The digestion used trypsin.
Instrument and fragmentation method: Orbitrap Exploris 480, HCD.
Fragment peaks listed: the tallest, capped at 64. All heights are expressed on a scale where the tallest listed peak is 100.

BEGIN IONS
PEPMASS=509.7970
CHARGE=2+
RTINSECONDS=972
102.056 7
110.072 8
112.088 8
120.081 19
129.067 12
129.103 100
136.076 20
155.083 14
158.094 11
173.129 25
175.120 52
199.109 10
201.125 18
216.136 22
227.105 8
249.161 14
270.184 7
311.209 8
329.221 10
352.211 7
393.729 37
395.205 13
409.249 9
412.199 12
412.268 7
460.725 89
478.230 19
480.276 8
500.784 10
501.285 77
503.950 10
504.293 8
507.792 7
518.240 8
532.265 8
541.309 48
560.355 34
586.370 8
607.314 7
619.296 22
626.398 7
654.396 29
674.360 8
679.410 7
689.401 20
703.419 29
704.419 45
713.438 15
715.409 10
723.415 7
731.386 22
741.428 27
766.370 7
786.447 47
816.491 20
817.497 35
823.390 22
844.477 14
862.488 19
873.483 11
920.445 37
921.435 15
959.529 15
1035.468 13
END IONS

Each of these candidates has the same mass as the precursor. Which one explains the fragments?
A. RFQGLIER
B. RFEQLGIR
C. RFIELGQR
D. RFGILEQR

It is B, RFEQLGIR.

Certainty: 99%
Explained peaks: 102.056 [imm. E] | 112.088 [imm. R-NH3] | 120.081 [imm. F] | 158.094 [y1-NH3] | 175.120 [y1] | 500.784 [prec-H2O(2+)] | 501.285 [prec-NH3(2+)] | 586.370 [y5] | 674.360 [b5] | 715.409 [y6] | 731.386 [b6] | 844.477 [b7] | 862.488 [y7]
Likely interfering peptide: SKLYDPGFSHGYR (3+, m/z 509.59): 216.136 [b2] | 329.221 [b3] | 395.205 [y3] | 532.265 [y4] | 607.314 [b5] | 619.296 [y5] | 766.370 [y6] | 823.390 [y7] | 920.445 [y8] | 1035.468 [y9]